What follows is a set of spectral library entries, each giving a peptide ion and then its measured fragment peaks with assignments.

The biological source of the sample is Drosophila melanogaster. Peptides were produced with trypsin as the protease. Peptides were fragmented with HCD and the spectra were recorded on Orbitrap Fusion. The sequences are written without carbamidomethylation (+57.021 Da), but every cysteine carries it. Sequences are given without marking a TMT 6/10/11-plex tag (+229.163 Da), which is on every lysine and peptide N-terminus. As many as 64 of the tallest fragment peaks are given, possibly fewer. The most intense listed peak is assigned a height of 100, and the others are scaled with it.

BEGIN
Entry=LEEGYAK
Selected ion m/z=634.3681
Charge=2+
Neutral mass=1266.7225
n            mass/charge  Abund        label
===================================================
1            110.071      9
2            112.087      5
3            116.070      2
4            136.075      9            immonium Y
5            147.112      3
6            155.397      2
7            158.092      5
8            173.149      6
9            175.119      20
10           176.159      5
11           183.076      3
12           186.153      8
13           188.159      9
14           201.086      3
15           201.123      2
16           227.960      7
17           229.167      2
18           230.169      100          cleaved tag
19           248.180      3
20           254.220      2
21           269.124      3
22           288.137      3
23           304.161      6
24           315.258      17           a1
25           316.113      3            internal EEG
26           343.253      24           b1
27           350.683      2
28           376.275      37           y1
29           378.446      2
30           414.290      3
31           444.301      10           a2
32           447.312      20           y2
33           471.312      6
34           472.297      26           b2
35           473.326      2
36           474.240      2
37           563.303      3
38           573.344      8            a3
39           575.373      3
40           601.337      20           b3
41           606.380      4
42           610.376      11           y3
43           616.275      5
44           625.361      3            prec-H2O++
45           630.365      3            a4
46           658.360      21           b4
47           667.397      22           y4
48           778.427      4            y5-H2O
49           793.429      22           a5
50           796.439      17           y5
51           821.424      26           b5
52           864.467      3            a6
53           892.459      11           b6
54           907.471      4            y6-H2O
55           909.483      2
56           910.471      6
57           923.442      3
58           925.481      24           y6
59           1038.566     16
60           1092.578     8
61           1095.585     6
62           1109.605     45
63           1112.612     37
64           1114.589     2
END
P(correct): 0.99

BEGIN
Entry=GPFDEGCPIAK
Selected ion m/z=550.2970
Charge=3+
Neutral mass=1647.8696
n            mass/charge  Abund        label
===================================================
1            116.016      7
2            120.081      21           immonium F
3            133.043      43           immonium C(cam)
4            136.076      12
5            141.102      2
6            167.093      2
7            169.061      5
8            175.119      2
9            178.628      4
10           183.149      48           internal PI-CO
11           186.087      3
12           188.159      3
13           192.626      2
14           211.144      10           internal PI
15           217.082      2            internal DE-CO
16           227.958      3
17           230.170      35           cleaved tag
18           245.077      9            internal DE
19           252.134      7
20           252.162      3
21           259.196      2            a1
22           266.160      2
23           287.191      13           b1
24           323.673      4
25           329.228      5            y4++
26           329.239      5
27           344.213      4
28           360.155      2            internal PFD
29           376.275      33           y1
30           384.244      3            b2
31           444.277      2
32           446.309      3
33           447.313      100          y2
34           472.272      7
35           473.328      4
36           490.320      4
37           492.302      4
38           503.318      11           a3
39           531.313      23           b3
40           548.341      3
41           560.397      33           y3
42           574.357      3
43           605.345      5
44           606.345      6
45           619.341      2
46           623.372      2
47           646.340      81           b4
48           656.447      2
49           657.449      53           y4
50           677.335      2
51           706.409      2
52           733.382      3
53           734.403      4
54           747.387      9            a5
55           768.409      2
56           775.382      27           b5
57           804.408      4            a6
58           831.389      3
59           832.404      32           b6
60           848.412      4
61           849.431      4
62           901.425      9
63           964.439      27           a7
64           992.433      10           b7
END
P(correct): 0.99

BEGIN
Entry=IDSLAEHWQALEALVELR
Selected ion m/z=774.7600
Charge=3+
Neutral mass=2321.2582
n            mass/charge  Abund        label
===================================================
1            110.071      100          immonium H
2            120.081      9
3            121.037      6
4            131.623      6
5            136.076      7
6            143.623      5
7            147.744      6
8            147.922      6
9            159.091      17           immonium W
10           161.308      5
11           161.923      6
12           175.119      17           y1
13           175.873      6
14           185.869      6
15           190.629      6
16           220.145      6
17           226.012      6
18           227.955      18
19           227.965      32
20           230.170      15           cleaved tag
21           243.274      8
22           250.990      7
23           259.296      6
24           288.203      16           y2
25           376.275      16
26           393.189      7
27           458.281      12           b2
28           484.272      7
29           498.272      24           b7++
30           545.312      14           b3
31           655.340      6            b9++
32           655.841      10
33           658.398      11           b4
34           700.436      9            y6
35           729.434      21           b5
36           747.897      8
37           829.479      11           y7
38           830.482      20           a6
39           858.475      61           b6
40           942.562      12           y8
41           995.538      12           b7
42           1013.597     20           y9
43           1124.630     13           y10-NH3
44           1141.653     7            y10
45           1142.656     20
46           1327.737     17           y11
47           1373.427     7
48           1449.217     6
49           1491.614     10
50           1970.244     8
51           2239.967     10
52           2242.730     7
END
P(correct): 0.99

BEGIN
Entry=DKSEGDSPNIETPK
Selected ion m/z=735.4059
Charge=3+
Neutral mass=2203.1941
n            mass/charge  Abund        label
===================================================
1            136.079      21
2            137.458      18
3            174.235      19
4            175.156      26
5            179.520      17
6            191.342      19
7            212.003      17
8            212.102      19
9            227.957      42
10           227.965      24
11           230.169      99           cleaved tag
12           265.358      17
13           357.201      25
14           367.229      22
15           376.276      61           y1
16           428.236      44
17           473.328      100          y2
18           545.793      37           b6++
19           546.295      75
20           548.165      22
21           574.377      37           y3
22           589.308      35           b7++
23           606.330      26           y9-H2O++
24           694.856      35           b9++
25           695.358      61
26           703.416      23           y4
27           731.465      26
28           919.558      20
29           1457.573     22
30           1555.593     26
31           1557.112     20
32           1572.294     21
33           1863.044     21
END
P(correct): 0.99

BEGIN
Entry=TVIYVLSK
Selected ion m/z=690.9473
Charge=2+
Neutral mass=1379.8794
n            mass/charge  Abund        label
===================================================
1            136.075      5            immonium Y
2            159.133      3
3            173.149      9
4            175.156      2
5            176.159      15
6            185.165      3            internal VI-CO
7            186.152      6
8            188.159      10
9            201.123      3            internal LS
10           213.159      5            internal VI
11           218.149      2
12           230.170      100          cleaved tag
13           235.144      3            internal YV-CO
14           248.180      2
15           249.159      3            internal IY-CO
16           254.149      3
17           259.196      2
18           263.138      4            internal YV
19           277.154      6            internal IY
20           287.191      12
21           303.222      23           a1
22           305.181      4
23           313.206      6
24           331.217      76           b1
25           358.264      3            y1-H2O
26           376.222      11           internal VIY
27           376.275      31           y1
28           386.259      7
29           402.290      27           a2
30           412.275      11           b2-H2O
31           418.265      3
32           429.301      4
33           430.285      93           b2
34           445.296      2            y2-H2O
35           463.307      58           y2
36           475.290      3            internal VIYV
37           477.269      2
38           499.343      2
39           515.374      17           a3
40           517.334      2
41           530.297      2
42           543.369      84           b3
43           558.381      2            y3-H2O
44           576.391      62           y3
45           668.932      6
46           675.459      45           y4
47           678.437      14           a4
48           680.397      4
49           681.940      7            prec-H2O++
50           706.432      90           b4
51           777.505      9            a5
52           793.481      2
53           805.500      63           b5
54           838.522      67           y5
55           890.589      2            a6
56           918.584      28           b6
57           951.606      39           y6
58           1005.617     10           b7
59           1023.627     5
60           1050.674     21           y7
61           1151.721     13
62           1204.749     4
63           1222.758     57
64           1225.768     23
END
P(correct): 0.99

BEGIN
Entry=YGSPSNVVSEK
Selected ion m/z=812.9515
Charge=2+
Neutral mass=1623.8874
n            mass/charge  Abund        label
===================================================
1            173.149      3
2            175.156      2
3            176.160      6
4            186.153      4
5            188.159      6
6            227.959      8
7            230.170      100          cleaved tag
8            281.124      3            internal PSN-H2O
9            299.135      7            internal PSN
10           313.244      2
11           365.238      18           a1
12           370.208      3
13           376.275      34           y1
14           393.233      22           b1
15           398.203      9            internal PSNV
16           422.260      2            a2
17           434.222      3
18           450.255      22           b2
19           497.272      3            internal PSNVV
20           505.318      13           y2
21           507.277      3
22           509.292      28           a3
23           519.276      5            b3-H2O
24           537.287      43           b3
25           574.340      3            y3-H2O
26           592.350      46           y3
27           691.419      30           y4
28           693.377      3            a5
29           701.407      3
30           721.371      6            b5
31           748.937      3
32           749.436      6
33           790.488      12           y5
34           797.943      4
35           803.946      10           prec-H2O++
36           807.418      11           a6
37           817.404      4            b6-H2O
38           835.414      42           b6
39           836.404      5
40           904.529      6            y6
41           906.487      15           a7
42           930.488      3
43           931.489      4
44           934.482      32           b7
45           991.563      7            y7
46           1005.556     5            a8
47           1033.551     27           b8
48           1088.614     39           y8
49           1120.583     8            b9
50           1175.644     8            y9
51           1214.655     3            y10-H2O
52           1221.622     4            a10
53           1231.611     3            b10-H2O
54           1232.668     20           y10
55           1249.624     11           b10
56           1267.631     7
57           1395.727     14
58           1448.756     2
59           1449.751     6
60           1452.756     5
61           1466.770     30
62           1467.768     35
63           1469.777     13
64           1470.776     20
END
P(correct): 0.99